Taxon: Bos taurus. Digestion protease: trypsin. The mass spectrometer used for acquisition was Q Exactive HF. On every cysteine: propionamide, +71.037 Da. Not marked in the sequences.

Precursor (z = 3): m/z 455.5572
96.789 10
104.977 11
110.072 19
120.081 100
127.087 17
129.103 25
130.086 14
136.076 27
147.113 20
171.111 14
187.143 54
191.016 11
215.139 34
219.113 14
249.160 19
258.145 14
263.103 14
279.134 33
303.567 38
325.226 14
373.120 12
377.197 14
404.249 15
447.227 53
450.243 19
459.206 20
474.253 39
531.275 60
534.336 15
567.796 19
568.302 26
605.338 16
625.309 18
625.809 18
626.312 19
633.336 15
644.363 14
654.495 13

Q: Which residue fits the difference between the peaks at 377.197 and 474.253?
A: The gap amounts to 97.056; the matching residue is proline (P) at residue mass 97.053.

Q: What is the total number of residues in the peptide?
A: A total of 12 residues.

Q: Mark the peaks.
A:
y1 +K 147.113
y3 +TE 377.197
y4 +P 474.253
y5 +G 531.275
y6 +L 644.363
b2 +TL 215.139
b4 +ED 459.206
y1-H2O 129.103
y1-NH3 130.086
y2-H2O 258.145
a2 187.143
internal LG 171.111
internal DF 263.103
imm(F) 120.081

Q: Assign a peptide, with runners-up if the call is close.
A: TLEDFDLGPTEK
Estimated confidence: 99%
Next best: nothing close